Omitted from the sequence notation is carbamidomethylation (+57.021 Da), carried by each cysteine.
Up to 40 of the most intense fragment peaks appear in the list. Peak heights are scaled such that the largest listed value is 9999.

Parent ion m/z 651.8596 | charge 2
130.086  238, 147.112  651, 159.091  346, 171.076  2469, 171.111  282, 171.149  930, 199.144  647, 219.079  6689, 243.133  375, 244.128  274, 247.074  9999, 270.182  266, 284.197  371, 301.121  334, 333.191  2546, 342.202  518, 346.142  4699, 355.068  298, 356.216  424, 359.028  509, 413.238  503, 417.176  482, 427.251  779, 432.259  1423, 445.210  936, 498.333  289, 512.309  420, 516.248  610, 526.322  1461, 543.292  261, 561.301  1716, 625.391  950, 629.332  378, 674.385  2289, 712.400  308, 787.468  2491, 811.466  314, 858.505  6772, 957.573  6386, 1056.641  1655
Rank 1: DMVVALLEVWK (prob. 0.99)
Mods: none
Calculated mass: 1301.7053 Da
Error: -0.5 ppm
Protein match: Ubiquitin carboxyl-terminal hydrolase 32 (USP32, Q8NFA0)
Residues: 291-301
Organism: Homo sapiens
Stretches of unproven order: D1-M2
Labelled peaks:
mz,ion
130.086,y(1)-NH3
147.112,y(1)
159.091,W immonium
171.111,int. VA
171.149,int. VV-CO
199.144,int. VV
219.079,a(2)
243.133,int. LE
247.074,b(2)
270.182,int. VVA
284.197,int. VAL
333.191,y(2)
342.202,int. LEV
346.142,b(3)
356.216,int. LLE
427.251,int. ALLE
432.259,y(3)
445.210,b(4)
516.248,b(5)
543.292,y(4)-H2O
561.301,y(4)
629.332,b(6)
674.385,y(5)
787.468,y(6)
858.505,y(7)
957.573,y(8)
1056.641,y(9)

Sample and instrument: The sample is from Homo sapiens. The proteins had been digested by trypsin. Fragmentation: HCD.